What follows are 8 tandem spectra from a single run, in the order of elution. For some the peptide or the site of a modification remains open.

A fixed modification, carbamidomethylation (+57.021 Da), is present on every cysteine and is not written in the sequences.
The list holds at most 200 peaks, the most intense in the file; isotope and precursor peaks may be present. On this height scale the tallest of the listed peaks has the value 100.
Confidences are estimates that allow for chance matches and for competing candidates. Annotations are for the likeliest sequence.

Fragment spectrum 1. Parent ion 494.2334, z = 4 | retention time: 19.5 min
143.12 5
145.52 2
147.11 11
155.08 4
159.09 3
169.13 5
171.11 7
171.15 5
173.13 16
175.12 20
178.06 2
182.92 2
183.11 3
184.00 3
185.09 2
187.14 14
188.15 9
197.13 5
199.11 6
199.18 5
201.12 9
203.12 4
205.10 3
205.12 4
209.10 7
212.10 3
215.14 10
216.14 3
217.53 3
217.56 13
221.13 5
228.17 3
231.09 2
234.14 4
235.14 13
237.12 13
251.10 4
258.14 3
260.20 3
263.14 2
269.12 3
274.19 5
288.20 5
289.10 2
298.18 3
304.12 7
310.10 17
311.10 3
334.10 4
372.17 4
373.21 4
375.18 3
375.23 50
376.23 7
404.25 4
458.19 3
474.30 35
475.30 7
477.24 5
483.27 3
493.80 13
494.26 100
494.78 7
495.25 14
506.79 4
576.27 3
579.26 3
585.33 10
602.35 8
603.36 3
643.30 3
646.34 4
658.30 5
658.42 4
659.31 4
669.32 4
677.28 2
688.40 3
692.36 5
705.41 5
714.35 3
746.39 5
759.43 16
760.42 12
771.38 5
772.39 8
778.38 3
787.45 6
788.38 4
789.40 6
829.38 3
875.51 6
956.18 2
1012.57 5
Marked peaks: none
Top hit: unknown

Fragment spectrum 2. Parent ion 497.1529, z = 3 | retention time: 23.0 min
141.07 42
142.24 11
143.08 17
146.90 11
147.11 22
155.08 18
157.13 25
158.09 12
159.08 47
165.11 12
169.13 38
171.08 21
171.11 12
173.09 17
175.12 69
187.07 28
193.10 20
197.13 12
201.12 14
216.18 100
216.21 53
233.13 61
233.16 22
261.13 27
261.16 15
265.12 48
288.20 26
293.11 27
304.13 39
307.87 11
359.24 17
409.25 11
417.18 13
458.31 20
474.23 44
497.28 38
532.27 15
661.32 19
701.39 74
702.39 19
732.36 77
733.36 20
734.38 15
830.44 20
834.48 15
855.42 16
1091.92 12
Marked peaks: none
Top hit: no reliable match

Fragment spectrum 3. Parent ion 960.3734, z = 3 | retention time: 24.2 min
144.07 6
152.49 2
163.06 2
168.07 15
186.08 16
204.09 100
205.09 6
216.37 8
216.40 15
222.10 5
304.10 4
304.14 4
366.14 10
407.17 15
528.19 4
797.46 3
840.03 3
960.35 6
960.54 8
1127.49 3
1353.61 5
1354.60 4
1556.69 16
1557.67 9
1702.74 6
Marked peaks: none
Top hit: no peptide assigned

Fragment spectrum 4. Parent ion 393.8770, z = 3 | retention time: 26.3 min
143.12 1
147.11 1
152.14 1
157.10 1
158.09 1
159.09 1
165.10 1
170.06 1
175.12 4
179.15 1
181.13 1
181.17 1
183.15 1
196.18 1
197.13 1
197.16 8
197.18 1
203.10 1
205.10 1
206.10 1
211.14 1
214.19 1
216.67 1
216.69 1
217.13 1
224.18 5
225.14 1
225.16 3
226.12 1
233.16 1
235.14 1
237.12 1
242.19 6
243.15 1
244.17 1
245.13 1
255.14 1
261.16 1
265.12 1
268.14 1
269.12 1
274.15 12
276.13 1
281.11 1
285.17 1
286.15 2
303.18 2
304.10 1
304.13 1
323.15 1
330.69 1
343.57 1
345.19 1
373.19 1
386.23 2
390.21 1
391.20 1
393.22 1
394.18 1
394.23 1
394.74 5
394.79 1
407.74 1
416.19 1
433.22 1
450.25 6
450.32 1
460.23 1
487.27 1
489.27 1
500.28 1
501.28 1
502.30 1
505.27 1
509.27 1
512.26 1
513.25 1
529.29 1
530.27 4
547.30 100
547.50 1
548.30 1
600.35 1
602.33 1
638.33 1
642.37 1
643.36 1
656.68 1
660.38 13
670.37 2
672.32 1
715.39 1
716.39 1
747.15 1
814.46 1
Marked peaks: 715.39 (y5), 244.17 (y2), 147.11 (y1), 159.09 (W immonium), 814.46 (y6), 716.39 (y5 isotope), 489.27 (y7++), 203.10 (b2), 407.74 (y6++)
Top hit: TTYVWREPK, 30%; or another sequence or form, 70%

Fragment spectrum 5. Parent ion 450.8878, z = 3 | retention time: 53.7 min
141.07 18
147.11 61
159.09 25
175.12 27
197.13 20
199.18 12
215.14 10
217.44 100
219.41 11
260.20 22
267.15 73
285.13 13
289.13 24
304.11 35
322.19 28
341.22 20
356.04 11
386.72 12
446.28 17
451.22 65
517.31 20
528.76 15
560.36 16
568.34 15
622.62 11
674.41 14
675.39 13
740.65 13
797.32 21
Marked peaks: 267.15 (a2), 147.11 (y1), 159.09 (W immonium), 260.20 (y2), 517.31 (y4), 446.28 (y3), 528.76 (y9++)
Top hit: FFGTEDHAWIK, 90%
Mods: none
Stretches of unproven order: G3-H7

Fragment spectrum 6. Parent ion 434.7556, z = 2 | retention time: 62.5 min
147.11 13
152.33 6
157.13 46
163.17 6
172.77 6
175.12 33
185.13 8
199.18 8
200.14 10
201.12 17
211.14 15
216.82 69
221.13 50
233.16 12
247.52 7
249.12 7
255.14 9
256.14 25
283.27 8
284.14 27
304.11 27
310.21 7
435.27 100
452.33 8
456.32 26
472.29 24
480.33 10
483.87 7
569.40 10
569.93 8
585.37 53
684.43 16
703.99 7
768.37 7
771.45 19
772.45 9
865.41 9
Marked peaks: none
Top hit: unknown

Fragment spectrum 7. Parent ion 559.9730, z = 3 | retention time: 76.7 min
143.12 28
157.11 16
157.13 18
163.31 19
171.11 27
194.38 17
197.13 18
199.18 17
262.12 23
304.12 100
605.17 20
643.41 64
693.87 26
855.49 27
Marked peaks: 643.41 (y6), 143.12 (a2), 171.11 (b2), 855.49 (y8)
Top hit: VAIMFNFPDPATVKK, 60%; or another sequence or form, 40%

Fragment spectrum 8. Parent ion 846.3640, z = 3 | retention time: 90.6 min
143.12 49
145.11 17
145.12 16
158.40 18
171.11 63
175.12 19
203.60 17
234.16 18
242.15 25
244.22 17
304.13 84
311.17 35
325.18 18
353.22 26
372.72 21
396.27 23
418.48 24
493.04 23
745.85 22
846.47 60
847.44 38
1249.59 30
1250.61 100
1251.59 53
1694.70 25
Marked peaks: none
Top hit: unassigned

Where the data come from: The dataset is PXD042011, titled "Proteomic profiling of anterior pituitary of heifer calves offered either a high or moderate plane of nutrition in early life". Species of origin: Bos taurus. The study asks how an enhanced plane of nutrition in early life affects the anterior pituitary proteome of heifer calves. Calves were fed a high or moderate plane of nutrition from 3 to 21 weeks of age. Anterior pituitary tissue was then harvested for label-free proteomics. Conditions of this sample: material: anterior pituitary; time: 21 weeks of age. Digest: trypsin. Acquired on Q Exactive HF with HCD.